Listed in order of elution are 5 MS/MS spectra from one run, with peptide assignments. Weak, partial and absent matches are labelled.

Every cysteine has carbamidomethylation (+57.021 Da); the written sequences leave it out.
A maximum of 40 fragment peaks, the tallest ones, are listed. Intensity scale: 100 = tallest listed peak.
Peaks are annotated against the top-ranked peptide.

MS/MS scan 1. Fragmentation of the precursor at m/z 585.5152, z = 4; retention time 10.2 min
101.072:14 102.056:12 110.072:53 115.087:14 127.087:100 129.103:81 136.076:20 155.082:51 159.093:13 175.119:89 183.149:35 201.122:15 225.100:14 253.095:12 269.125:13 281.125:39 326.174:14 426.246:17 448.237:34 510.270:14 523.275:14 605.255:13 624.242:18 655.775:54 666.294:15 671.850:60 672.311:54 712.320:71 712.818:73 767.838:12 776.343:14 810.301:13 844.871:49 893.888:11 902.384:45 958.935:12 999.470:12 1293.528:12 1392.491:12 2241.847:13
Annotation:
y1 +R	175.119
y5	624.242
y7 +GE	810.301
y10^2 +NER	605.255
y11^2 +T	655.775
y12^2 +I	712.320
y13^2 +Q	776.343
y14^2 +H	844.871
y15^2 +D	902.384
y16^2 +L	958.935
b2 +GP	155.082
y11-NH3	1293.528
y13-NH3^2	767.838
y15-NH3^2	893.888
a2	127.087
int DH-CO	225.100
int DH	253.095
int PGN	269.125
int PLD	326.174
imm(Q)	101.072
imm(E)	102.056
imm(H)	110.072
y12^2 M+1	712.818
First choice: GPGNPLDHQITNERGESSCDR
Est. probability: 99%
Precursor neutral mass: 2338.032 Da

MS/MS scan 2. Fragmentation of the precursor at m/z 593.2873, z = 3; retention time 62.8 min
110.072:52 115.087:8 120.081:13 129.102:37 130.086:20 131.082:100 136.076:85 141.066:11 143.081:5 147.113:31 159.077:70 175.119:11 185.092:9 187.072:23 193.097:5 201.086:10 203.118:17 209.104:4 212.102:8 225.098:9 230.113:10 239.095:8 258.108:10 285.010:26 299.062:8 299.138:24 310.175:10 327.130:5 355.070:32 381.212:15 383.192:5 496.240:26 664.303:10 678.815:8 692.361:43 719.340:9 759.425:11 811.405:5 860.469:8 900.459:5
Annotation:
y1 +K	147.113
y2 +Y	310.175
y3 +A	381.212
y4 +N[+0.9840]	496.240
y6 +PV	692.361
y8 +AH	900.459
b2 +SA	159.077
b3 +A	230.113
y1-H2O	129.102
y1-NH3	130.086
b2-H2O	141.066
b3-H2O	212.102
b4-H2O	327.130
a2	131.082
int AA-CO	115.087
int AA	143.081
int AD	187.072
int AE	201.086
int AH	209.104
int AAD	258.108
int PVN[+0.9840]A	383.192
imm(H)	110.072
imm(Y)	136.076
First choice: SAADAEGYLAHPVN[+0.9840]AYK
Est. probability: 99%
Precursor neutral mass: 1776.840 Da

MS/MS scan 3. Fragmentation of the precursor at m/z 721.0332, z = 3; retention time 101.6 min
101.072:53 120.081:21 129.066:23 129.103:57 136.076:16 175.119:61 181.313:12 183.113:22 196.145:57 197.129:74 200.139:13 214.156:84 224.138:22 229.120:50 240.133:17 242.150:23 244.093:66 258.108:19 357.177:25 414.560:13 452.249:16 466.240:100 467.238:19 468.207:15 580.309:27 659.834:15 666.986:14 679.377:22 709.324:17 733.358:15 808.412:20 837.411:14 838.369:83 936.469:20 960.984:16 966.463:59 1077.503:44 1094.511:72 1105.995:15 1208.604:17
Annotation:
y1 +R	175.119
y3 +YQ	466.240
y5 +QD	709.324
y6 +E	838.369
y7 +K	966.463
y8 +Q	1094.511
b2 +QL	242.150
y8-NH3	1077.503
y13-H2O^2	837.411
b2-H2O	224.138
b4-H2O	452.249
b5-H2O	580.309
b6-H2O	679.377
b7-H2O	808.412
b8-H2O	936.469
a1	101.072
a2	214.156
int LD	229.120
int DQ	244.093
int EQ	258.108
int LDQ	357.177
imm(Y)	136.076
First choice: QLLDQVEQIQKEQDYQR
Est. probability: 60%
Not ruled out: QLVEQVEQIQKEQN[+0.9840]YQR (25%)
Precursor neutral mass: 2160.078 Da

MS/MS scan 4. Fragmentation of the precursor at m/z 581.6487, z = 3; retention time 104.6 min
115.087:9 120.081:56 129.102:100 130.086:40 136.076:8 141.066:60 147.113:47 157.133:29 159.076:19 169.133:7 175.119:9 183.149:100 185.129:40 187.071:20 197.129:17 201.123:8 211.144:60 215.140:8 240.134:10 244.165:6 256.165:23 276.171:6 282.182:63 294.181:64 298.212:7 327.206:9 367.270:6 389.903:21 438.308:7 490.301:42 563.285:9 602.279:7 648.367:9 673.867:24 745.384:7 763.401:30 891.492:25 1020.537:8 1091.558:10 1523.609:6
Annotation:
y1 +K	147.113
y2 +F	294.181
y3^2 +V	197.129
y4 +P	490.301
y6 +GT	648.367
y7 +D	763.401
y8 +K	891.492
y9 +E	1020.537
y13^2	673.867
b2 +AD	187.071
y1-H2O	129.102
y1-NH3	130.086
y2-H2O	276.171
y7-H2O	745.384
a2	159.076
int LA-CO	157.133
int PL-CO	183.149
int LA	185.129
int PL	211.144
int ALA	256.165
int PLA	282.182
int LAL	298.212
imm(F)	120.081
First choice: ADPLALAAEKDGTPVFK
Est. probability: 99%
Precursor neutral mass: 1741.924 Da

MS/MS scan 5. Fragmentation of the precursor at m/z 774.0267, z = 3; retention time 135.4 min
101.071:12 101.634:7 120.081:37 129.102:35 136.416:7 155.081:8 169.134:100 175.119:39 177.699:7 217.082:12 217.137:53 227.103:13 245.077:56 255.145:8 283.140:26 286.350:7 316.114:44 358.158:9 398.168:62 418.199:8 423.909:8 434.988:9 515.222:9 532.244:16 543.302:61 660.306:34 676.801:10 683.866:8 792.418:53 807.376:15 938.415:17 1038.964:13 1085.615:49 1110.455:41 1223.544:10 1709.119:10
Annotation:
y1 +R	175.119
y3 +QD	418.199
y4 +N	532.244
y5 +Q	660.306
y6 +F	807.376
y7 +M	938.415
y9 +GD	1110.455
y10 +I	1223.544
y4-NH3	515.222
a2	217.137
int PGQ	283.140
int PGQD	398.168
imm(Q)	101.071
imm(F)	120.081
First choice: LMPGQDPEKTIGDMFQNQDR
Est. probability: 90%
Precursor neutral mass: 2319.058 Da

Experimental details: The sample derives from Homo sapiens. Sample details: strain: normal human dermal fibroblasts; material: cells; treatment: interleukin-1beta + dexamethasone; extract: cytoplasmic proteins; method: shotgun proteomics, Q Exactive. The peptides come from proteins digested with trypsin. Precursors were fragmented using HCD.